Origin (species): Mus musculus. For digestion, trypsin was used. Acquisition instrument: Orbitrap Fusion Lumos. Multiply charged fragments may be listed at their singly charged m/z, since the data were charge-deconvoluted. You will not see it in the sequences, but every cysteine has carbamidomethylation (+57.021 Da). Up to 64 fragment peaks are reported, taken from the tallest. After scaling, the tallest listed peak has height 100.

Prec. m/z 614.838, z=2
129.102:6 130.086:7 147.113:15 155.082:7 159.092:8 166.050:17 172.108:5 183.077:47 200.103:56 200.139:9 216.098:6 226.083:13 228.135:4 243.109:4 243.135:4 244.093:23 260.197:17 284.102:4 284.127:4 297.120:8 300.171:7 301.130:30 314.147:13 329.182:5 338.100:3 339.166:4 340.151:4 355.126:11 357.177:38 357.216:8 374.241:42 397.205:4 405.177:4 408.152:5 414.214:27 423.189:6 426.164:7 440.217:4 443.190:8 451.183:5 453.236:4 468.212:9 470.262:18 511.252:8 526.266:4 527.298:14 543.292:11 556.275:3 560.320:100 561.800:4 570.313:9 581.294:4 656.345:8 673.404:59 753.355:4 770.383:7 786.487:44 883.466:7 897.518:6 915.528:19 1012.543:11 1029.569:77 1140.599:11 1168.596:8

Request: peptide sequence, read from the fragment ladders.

Precursor record: m/z 614.838 | charge 2+ | neutral mass 1227.661 Da.

Take water plus a proton (19.018) as the start and read the y series from the C-terminus:
y1 147.113: +128.095 = K
y2 260.197: +113.084 = L/I
y3 374.241: +114.044 = N
y4 560.320: +186.079 = W
y5 673.404: +113.084 = L/I
y6 786.487: +113.083 = L/I
y7 915.528: +129.041 = E
y8 1029.569: +114.041 = N
Spacing between the final y ion and MH+: 199.10 = perhaps A + Q (order unknown)

Start at 1.007 (a proton) and follow the b series from the N-terminus:
b2 200.103: +199.096 = perhaps A + Q (order unknown)
b3 314.147: +114.044 = N
b4 443.190: +129.043 = E
b5 556.275: +113.085 = L/I

That gives [gap 199.096]NELLWNLK; these steps do not settle the rest. L is written for L/I.

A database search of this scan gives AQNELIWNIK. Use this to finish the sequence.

199.096 = AQ (calculated 199.096)
Its calculated mass is 1227.661 Da, and the precursor gives 1227.661.

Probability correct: 0.99
Fragment ions: 129.10 (y1-H2O), 130.09 (y1-NH3), 147.11 (y1), 159.09 (Imm-W), 172.11 (a2), 183.08 (b2-NH3), 200.10 (b2), 200.14 (int NI-CO), 216.10 (int NE-CO), 226.08 (int NE-H2O), 228.14 (int NI), 243.11 (int QN), 243.14 (int EL), 244.09 (int NE), 260.20 (y2), 297.12 (b3-NH3), 300.17 (int IW), 301.13 (int WN), 314.15 (b3), 339.17 (int NEL-H2O), 357.18 (int NEL), 357.22 (y3-NH3), 374.24 (y3), 414.21 (int IWN), 426.16 (b4-NH3), 443.19 (b4), 470.26 (int NELI), 527.30 (int LIWN), 543.29 (y4-NH3), 556.28 (b5), 560.32 (y4), 570.31 (y9-H2O++), 673.40 (y5), 786.49 (y6), 897.52 (y7-H2O), 915.53 (y7), 1012.54 (y8-NH3), 1029.57 (y8), 1140.60 (y9-NH3)